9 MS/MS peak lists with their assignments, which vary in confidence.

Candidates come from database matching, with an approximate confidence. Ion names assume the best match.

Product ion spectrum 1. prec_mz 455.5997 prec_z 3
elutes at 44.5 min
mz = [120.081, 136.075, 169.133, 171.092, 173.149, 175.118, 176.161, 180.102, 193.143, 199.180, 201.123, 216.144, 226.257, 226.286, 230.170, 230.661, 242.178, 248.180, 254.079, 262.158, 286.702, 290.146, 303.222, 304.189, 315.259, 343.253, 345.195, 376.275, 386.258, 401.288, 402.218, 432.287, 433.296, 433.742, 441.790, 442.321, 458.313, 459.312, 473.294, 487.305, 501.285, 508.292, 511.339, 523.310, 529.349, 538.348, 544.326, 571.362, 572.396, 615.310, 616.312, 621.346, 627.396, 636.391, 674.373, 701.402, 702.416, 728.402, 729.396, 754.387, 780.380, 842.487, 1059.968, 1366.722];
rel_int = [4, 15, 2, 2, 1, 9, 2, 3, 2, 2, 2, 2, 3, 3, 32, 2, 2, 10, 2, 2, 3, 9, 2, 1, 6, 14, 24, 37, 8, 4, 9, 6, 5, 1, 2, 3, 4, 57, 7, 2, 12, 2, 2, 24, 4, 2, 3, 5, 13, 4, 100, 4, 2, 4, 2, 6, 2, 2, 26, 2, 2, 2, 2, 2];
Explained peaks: {"y1": 376.275, "y2": 523.310, "y2++": 262.158, "y3": 636.391, "b1": 345.195, "b2": 402.218, "b3": 501.285, "b4": 616.312, "b5": 729.396, "b6": 842.487, "y2-CH4SO": 459.312, "y3-CH4SO": 572.396, "a3": 473.294, "a5": 701.402, "intact tag": 230.170}
Peptide matches:
* (+229.16)-N(+0.98)GVDLLM(+15.99)K(+229.16)	confident
Mods: a TMT 6/10/11-plex tag on the N-terminus, deamidation on N1, oxidation on M7 and a TMT 6/10/11-plex tag on K8
Precursor mass error: -1.0 ppm
Measured neutral mass: 1363.777 Da

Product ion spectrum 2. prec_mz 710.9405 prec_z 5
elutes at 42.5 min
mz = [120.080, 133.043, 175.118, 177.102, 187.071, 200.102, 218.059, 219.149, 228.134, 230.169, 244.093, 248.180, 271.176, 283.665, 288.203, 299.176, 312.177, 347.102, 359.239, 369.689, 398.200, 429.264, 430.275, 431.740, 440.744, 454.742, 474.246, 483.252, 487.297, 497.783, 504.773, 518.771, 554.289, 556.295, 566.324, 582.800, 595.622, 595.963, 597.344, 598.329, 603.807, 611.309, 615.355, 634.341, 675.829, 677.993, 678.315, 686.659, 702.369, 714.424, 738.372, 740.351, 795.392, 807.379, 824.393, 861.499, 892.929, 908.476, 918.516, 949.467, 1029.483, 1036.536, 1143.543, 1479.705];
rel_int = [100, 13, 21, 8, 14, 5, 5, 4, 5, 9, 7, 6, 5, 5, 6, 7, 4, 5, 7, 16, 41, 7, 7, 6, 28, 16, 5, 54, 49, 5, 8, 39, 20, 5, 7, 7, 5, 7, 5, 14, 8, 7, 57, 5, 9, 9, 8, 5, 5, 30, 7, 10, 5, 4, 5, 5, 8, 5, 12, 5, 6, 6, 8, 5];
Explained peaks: {"y1": 175.118, "y2": 288.203, "y3": 359.239, "y4": 430.275, "y5": 487.297, "y6": 615.355, "y7": 714.424, "y8": 861.499, "y9": 918.516, "b2": 429.264, "b3": 566.324, "b3++": 283.665, "b4++": 312.177, "b5": 738.372, "b5++": 369.689, "b6": 795.392, "b6++": 398.200, "b7": 908.476, "b7++": 454.742, "b8++": 483.252, "b9": 1036.536, "b9++": 518.771, "b10++": 554.289, "b11++": 582.800, "b12++": 611.309, "b13++": 675.829, "b14": 1479.705, "b14++": 740.351, "b16++": 824.393, "b17++": 892.929, "b17+++": 595.622, "b18++": 949.467, "b19++": 1029.483, "b19+++": 686.659, "b21++": 1143.543, "y2-NH3": 271.176, "y6-NH3": 598.329, "b8-H2O++": 474.246, "int(GE)": 187.071, "int(GAA)": 200.102, "int(C(+57.02)G)": 218.059, "int(VQ)": 228.134, "int(GGE)": 244.093, "int(EC(+57.02)G)": 347.102, "immonium F": 120.080, "immonium C(cam)": 133.043, "intact tag": 230.169}
Peptide matches:
* (+229.16)-AQHGDGLGAAGGEEPAHIC(+57.02)VEC(+57.02)GEGFVQGAALR isolated at M+1	confident
Mods: a TMT 6/10/11-plex tag on the N-terminus, carbamidomethylation on C19 and carbamidomethylation on C22
Measured neutral mass: 3549.666 Da (M+1 peak)

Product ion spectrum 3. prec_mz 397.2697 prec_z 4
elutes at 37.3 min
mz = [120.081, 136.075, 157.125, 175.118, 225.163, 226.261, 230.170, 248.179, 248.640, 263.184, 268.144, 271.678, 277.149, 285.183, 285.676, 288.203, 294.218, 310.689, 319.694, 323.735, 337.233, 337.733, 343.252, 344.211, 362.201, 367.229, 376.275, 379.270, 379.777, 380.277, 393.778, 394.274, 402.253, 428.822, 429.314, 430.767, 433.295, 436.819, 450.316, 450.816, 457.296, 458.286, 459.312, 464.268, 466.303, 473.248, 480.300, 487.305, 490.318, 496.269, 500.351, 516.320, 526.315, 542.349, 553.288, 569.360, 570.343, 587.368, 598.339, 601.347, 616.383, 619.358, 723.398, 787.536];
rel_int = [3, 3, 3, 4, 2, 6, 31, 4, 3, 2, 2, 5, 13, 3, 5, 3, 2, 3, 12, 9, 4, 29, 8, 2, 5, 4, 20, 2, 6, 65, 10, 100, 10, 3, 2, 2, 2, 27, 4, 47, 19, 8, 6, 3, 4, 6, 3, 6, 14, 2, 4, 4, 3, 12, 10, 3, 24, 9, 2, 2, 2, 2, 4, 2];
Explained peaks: {"y1": 376.275, "y2": 459.312, "y3": 587.368, "b1++": 294.218, "b2++": 337.733, "b3": 787.536, "b3++": 394.274, "b4++": 450.816, "b5++": 500.351, "y3-H2O": 569.360, "y3-NH3": 570.343, "y3-H2O++": 285.183, "y3-NH3++": 285.676, "intact tag": 230.170}
Peptide matches:
* (+229.16)-K(+229.16)SLLVQT(-18.01)K(+229.16)	fairly confident
Mods: a TMT 6/10/11-plex tag on the N-terminus, a TMT 6/10/11-plex tag on K1, dehydration on T7 and a TMT 6/10/11-plex tag on K8
Precursor mass error: -2.4 ppm
Measured neutral mass: 1585.050 Da

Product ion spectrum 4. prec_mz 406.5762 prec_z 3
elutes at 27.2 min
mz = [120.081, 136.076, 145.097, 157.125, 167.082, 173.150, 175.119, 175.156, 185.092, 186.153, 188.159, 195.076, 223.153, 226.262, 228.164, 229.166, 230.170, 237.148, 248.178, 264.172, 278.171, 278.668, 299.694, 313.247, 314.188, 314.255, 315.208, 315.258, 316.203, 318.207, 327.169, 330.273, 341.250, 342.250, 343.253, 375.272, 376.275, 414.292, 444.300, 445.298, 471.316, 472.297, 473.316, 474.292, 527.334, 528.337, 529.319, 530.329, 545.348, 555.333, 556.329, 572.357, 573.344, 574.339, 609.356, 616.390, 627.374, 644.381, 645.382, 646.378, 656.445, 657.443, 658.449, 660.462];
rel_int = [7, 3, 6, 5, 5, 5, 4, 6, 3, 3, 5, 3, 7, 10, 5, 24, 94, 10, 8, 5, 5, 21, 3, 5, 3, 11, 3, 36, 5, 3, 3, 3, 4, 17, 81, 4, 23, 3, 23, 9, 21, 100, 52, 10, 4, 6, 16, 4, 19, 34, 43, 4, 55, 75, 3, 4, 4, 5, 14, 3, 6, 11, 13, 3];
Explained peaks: {"y1": 376.275, "y2": 445.298, "y2++": 223.153, "y3": 574.339, "y4": 645.382, "b1": 343.253, "b2": 472.297, "b3": 573.344, "b4": 644.381, "y3-H2O": 556.329, "y3-H2O++": 278.668, "y4-H2O++": 314.188, "b3-H2O": 555.333, "a1": 315.258, "a2": 444.300, "a3": 545.348, "a4": 616.390, "parent++": 609.356, "intact tag": 230.170}
Peptide matches:
* (+229.16)-LETAES(-18.01)K(+229.16)	leaning
* (+229.16)-LETAE(-18.01)SK(+229.16)	doubtful
Too few site-determining ions to place the modification firmly.
Measured neutral mass: 1216.707 Da

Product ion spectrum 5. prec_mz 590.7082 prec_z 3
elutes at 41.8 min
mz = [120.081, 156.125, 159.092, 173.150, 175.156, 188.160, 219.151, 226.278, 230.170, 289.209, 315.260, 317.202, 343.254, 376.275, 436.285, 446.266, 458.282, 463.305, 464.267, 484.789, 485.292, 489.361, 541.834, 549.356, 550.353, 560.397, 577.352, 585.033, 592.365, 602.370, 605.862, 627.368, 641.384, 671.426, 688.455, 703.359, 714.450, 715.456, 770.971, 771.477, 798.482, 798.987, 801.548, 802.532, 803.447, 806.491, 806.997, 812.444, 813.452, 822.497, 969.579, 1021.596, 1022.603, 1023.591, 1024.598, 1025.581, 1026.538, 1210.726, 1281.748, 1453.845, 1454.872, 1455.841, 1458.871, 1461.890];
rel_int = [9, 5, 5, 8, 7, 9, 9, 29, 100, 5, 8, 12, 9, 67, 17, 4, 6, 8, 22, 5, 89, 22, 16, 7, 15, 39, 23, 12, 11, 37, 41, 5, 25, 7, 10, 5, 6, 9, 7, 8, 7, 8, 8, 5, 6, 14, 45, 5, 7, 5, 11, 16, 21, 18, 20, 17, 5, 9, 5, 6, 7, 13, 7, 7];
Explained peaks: {"y1": 376.275, "y2": 489.361, "y3": 560.397, "y4": 688.455, "y5": 801.548, "b1": 343.254, "b5": 969.579, "b5++": 485.292, "b6++": 541.834, "b7": 1210.726, "b7++": 605.862, "b8": 1281.748, "b8++": 641.384, "y4-NH3": 671.426, "a1": 315.260, "parent-NH3+++": 585.033, "intact tag": 230.170}
Peptide matches:
* (+229.16)-LK(+229.16)GD(-18.01)DLQAIK(+229.16)	tentative
* (+229.16)-LK(+229.16)GDD(-18.01)LQAIK(+229.16)	tentative
Too few site-determining ions to place the modification firmly.
Measured neutral mass: 1769.103 Da

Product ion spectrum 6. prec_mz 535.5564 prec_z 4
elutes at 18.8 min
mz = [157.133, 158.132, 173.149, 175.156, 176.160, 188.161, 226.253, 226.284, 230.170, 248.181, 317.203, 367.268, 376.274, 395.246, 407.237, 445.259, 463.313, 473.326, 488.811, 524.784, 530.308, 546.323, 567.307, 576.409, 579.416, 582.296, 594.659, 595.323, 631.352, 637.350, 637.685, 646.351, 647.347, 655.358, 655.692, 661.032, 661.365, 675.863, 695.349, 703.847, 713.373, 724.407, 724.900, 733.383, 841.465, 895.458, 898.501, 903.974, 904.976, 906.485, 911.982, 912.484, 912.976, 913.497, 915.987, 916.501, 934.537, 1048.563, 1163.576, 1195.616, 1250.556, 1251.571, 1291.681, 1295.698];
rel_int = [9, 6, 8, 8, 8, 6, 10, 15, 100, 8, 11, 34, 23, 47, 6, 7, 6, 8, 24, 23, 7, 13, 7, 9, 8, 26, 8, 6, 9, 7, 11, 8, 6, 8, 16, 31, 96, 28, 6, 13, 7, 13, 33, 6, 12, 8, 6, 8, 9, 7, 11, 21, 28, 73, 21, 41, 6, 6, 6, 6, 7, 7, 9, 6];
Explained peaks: {"y1": 376.274, "y2++": 367.268, "y4++": 488.811, "y5++": 546.323, "y7++": 647.347, "y8++": 675.863, "y9++": 733.383, "b1": 317.203, "b3++": 395.246, "b6": 1048.563, "b6++": 524.784, "b7": 1163.576, "b7++": 582.296, "b9++": 703.847, "y6-NH3++": 595.323, "b5-NH3": 916.501, "int(K(+229.16)N(+0.98)G)": 530.308, "intact tag": 230.170}
Peptide matches:
* (+229.16)-SK(+229.16)N(+0.98)GSDDQDK(+229.16)K(+229.16)	confident
Mods: a TMT 6/10/11-plex tag on the N-terminus, a TMT 6/10/11-plex tag on K2, deamidation on N3, a TMT 6/10/11-plex tag on K10 and a TMT 6/10/11-plex tag on K11
Precursor mass error: -1.2 ppm
Measured neutral mass: 2138.196 Da

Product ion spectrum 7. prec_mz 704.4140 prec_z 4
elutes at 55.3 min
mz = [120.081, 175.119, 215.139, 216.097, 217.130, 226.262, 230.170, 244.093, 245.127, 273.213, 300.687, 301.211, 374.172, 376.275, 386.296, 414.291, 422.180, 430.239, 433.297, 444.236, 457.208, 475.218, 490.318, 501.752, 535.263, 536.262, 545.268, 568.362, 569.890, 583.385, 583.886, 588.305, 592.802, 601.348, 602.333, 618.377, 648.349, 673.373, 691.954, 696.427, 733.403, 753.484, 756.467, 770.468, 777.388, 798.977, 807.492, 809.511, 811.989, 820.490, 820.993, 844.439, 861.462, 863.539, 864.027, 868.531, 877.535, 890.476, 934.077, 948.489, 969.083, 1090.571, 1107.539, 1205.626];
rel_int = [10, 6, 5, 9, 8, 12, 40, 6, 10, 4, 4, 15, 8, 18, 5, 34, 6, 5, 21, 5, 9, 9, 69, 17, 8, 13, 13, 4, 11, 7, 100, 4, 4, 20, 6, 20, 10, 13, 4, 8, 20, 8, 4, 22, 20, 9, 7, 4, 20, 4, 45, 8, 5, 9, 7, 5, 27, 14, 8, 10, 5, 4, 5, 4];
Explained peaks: {"y1": 376.275, "y2": 433.297, "y3": 490.318, "y4": 618.377, "y5": 733.403, "y6": 861.462, "y7": 948.489, "b1": 301.211, "b2": 414.291, "b4": 568.362, "b5": 696.427, "b6": 809.511, "b7++": 583.886, "b10++": 770.468, "b11++": 820.993, "b12++": 877.535, "b13++": 934.077, "y4-NH3": 601.348, "y6-NH3": 844.439, "b11-H2O++": 811.989, "b12-H2O++": 868.531, "b14-NH3++": 969.083, "a1": 273.213, "a2": 386.296, "int(TL)": 215.139, "int(SQ)": 216.097, "int(QN(+0.98))": 244.093, "int(PF)": 245.127, "int(PFE)": 374.172, "int(PFET)": 475.218, "int(PFETL)": 588.305, "int(PGQLK(+229.16))": 753.484, "immonium F": 120.081, "intact tag": 230.170}
Peptide matches:
* (+229.16)-ALPGQLK(+229.16)PFETLLSQN(+0.98)QGGK(+229.16)	confident
Mods: a TMT 6/10/11-plex tag on the N-terminus, a TMT 6/10/11-plex tag on K7, deamidation on N16 and a TMT 6/10/11-plex tag on K20
Precursor mass error: +0.3 ppm
Measured neutral mass: 2813.627 Da

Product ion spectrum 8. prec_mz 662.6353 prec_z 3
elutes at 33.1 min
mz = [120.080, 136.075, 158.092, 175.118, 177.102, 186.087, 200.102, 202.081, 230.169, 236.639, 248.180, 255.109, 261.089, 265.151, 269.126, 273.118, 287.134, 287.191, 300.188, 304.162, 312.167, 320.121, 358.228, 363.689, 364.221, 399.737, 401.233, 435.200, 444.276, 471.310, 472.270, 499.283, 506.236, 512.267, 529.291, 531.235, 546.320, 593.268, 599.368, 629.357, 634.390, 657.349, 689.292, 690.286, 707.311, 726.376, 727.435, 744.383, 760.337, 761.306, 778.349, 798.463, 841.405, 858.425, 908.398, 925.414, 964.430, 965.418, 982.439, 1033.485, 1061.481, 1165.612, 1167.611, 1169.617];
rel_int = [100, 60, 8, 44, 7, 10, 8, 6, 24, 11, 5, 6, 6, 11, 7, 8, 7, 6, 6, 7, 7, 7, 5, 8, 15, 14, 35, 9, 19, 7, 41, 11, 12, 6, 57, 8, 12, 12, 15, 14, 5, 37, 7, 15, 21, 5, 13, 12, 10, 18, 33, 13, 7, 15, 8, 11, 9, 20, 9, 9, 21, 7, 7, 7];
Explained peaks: {"y1": 175.118, "y2": 304.162, "y3": 435.200, "y4": 506.236, "y5": 593.268, "y6": 707.311, "y7": 778.349, "y8": 925.414, "y9": 982.439, "b1": 287.191, "b2": 401.233, "b3": 472.270, "b4": 529.291, "b5": 657.349, "b6": 744.383, "b7": 841.405, "b9": 1061.481, "y1-NH3": 158.092, "y2-NH3": 287.134, "y6-NH3": 690.286, "y7-H2O": 760.337, "y9-H2O": 964.430, "y9-NH3": 965.418, "b4-NH3": 512.267, "b6-H2O": 726.376, "a3": 444.276, "a5": 629.357, "a9": 1033.485, "int(NA)": 186.087, "int(NS)": 202.081, "int(GQS-H2O)": 255.109, "int(ME)": 261.089, "int(GQS)": 273.118, "immonium F": 120.080, "immonium Y": 136.075, "intact tag": 230.169}
Peptide matches:
* (+229.16)-GNAGQSN(-17.03)YGFANSAMER	tentative
Measured neutral mass: 1984.884 Da

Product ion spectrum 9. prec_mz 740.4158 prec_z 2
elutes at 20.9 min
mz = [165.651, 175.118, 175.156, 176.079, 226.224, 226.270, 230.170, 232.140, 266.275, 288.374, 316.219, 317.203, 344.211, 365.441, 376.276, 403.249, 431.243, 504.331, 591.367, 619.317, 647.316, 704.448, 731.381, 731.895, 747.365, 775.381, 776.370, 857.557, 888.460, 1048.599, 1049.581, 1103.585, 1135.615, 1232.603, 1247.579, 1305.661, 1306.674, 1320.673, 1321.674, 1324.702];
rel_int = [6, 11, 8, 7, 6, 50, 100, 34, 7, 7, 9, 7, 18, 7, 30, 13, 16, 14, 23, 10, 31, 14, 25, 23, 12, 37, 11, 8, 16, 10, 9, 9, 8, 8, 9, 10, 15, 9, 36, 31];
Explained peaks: {"y1": 376.276, "y2": 504.331, "y3": 591.367, "y4": 704.448, "y7": 1048.599, "y8": 1135.615, "b1": 344.211, "b2": 431.243, "b4": 647.316, "b5": 775.381, "b6": 888.460, "a1": 316.219, "a2": 403.249, "intact tag": 230.170}
Peptide matches:
* (+229.16)-NSSEQLSQK(+229.16) isolated at M+1	confident
Mods: a TMT 6/10/11-plex tag on the N-terminus and a TMT 6/10/11-plex tag on K9
Measured neutral mass: 1478.817 Da (M+1 peak)

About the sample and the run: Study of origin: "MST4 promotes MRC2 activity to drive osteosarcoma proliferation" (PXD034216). Material from Homo sapiens was analysed. Sample conditions: strain: SaOS-2; material: osteosarcoma cells; tmt mix: MST4 overexpression and empty vector control, three replicates each. Digestion of the proteins employed trypsin. The instrument was Orbitrap Fusion, and the fragmentation method was HCD.